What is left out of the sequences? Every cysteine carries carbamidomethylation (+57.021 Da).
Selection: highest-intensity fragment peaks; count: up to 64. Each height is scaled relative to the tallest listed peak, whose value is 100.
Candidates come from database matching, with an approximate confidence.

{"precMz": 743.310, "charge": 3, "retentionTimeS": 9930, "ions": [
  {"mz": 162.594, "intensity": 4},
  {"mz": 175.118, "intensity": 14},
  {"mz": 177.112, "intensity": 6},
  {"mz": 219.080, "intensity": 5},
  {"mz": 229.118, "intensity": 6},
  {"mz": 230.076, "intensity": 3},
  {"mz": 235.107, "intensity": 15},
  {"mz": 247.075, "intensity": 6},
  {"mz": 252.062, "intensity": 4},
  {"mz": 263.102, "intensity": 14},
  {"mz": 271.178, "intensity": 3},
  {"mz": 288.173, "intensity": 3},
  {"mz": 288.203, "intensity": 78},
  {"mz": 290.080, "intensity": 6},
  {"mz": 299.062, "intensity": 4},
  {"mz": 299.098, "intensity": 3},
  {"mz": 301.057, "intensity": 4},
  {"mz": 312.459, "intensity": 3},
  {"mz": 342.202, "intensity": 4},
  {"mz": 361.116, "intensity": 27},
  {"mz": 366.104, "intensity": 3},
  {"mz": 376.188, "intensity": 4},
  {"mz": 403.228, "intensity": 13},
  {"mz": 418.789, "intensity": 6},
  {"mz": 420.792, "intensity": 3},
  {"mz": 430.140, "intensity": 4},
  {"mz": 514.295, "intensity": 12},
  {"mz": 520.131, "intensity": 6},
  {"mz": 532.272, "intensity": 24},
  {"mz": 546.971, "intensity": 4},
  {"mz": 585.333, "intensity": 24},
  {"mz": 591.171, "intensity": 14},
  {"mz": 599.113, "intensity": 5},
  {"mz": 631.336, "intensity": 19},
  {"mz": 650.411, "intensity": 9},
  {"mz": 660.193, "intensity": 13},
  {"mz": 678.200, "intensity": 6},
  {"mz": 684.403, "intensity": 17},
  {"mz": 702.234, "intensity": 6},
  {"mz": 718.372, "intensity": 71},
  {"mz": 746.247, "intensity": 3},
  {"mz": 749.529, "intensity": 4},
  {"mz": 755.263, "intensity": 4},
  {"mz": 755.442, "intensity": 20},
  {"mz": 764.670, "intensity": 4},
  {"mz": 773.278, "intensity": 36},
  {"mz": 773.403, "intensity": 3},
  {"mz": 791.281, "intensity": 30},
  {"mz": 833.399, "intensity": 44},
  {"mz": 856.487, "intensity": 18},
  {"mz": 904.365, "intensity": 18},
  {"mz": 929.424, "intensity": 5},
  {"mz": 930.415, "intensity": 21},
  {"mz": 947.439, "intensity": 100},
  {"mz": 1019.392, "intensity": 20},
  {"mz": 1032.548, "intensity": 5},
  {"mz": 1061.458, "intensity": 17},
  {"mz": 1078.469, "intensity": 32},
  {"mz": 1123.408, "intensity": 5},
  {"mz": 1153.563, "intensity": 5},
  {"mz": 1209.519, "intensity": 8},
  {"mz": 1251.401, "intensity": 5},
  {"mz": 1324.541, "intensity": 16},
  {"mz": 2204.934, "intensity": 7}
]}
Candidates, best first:
1) N[Deamidated]DCEASLIDMMNDSVEDLR - fairly confident, 95%
Mods: deamidation on N1
Formula: C87H142N24O38S3
Theoretical neutral mass: 2226.9079 Da
Share of listed intensity explained: 74%
Protein: Glutathione S-transferase (GST Pi, Q1G1Y5)
Position in protein: 83-101
Precursor neutral mass: 2226.908 Da
Annotated peaks: 175.118 is y1; 219.080 is internal DM-28; 229.118 is internal ID; 230.076 is internal ND; 247.075 is internal DM; 271.178 is y2-17; 288.203 is y2; 290.080 is internal CE; 342.202 is internal LID; 361.116 is internal CEA; 403.228 is y3; 520.131 is b4; 532.272 is y4; 591.171 is b5; 631.336 is y5; 660.193 is b6-18; 678.200 is b6; 718.372 is y6; 773.278 is b7-18; 791.281 is b7; 833.399 is y7; 904.365 is b8; 929.424 is y8-18; 930.415 is y8-17; 947.439 is y8; 1019.392 is b9; 1061.458 is y9-17; 1078.469 is y9; 1209.519 is y10; 1324.541 is y11

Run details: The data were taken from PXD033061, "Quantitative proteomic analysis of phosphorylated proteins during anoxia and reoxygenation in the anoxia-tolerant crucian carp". Species sampled: Carassius carassius. Digestion protease: trypsin. Spectra were acquired on Q Exactive.